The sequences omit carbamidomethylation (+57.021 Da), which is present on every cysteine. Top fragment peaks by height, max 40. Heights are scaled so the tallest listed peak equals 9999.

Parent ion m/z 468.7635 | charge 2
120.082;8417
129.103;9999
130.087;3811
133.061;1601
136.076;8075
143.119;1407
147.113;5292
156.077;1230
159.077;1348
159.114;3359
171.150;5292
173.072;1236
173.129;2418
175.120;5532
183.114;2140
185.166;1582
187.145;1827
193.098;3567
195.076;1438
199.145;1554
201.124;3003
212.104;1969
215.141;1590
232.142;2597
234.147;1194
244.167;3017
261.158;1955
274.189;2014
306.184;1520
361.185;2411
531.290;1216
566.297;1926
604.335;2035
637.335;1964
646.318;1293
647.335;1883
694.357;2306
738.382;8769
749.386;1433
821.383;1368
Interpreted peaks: y1 = 175.120; y2 = 274.189; y4 = 566.297; y5 = 637.335; y6 = 738.382; b2 = 199.145; y6-NH3²⁺ = 361.185; a2 = 171.150; immonium Y = 136.076
Plausible peptides:
  VVTAYEVR (98%)
Elemental formula: C42H69N11O13
Measured neutral mass: 935.512 Da
Order not fixed by the main ion series: Y5-E6

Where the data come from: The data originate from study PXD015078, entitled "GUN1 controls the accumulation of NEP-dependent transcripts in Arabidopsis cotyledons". Sample from Arabidopsis thaliana. Conditions of this sample: strain: Col-0; genotype: wild type; material: seedlings (cotyledons); treatment: lincomycin; time: 6 days after sowing; extract: soluble protein fraction. The proteins had been digested by trypsin. These spectra were measured on Q Exactive.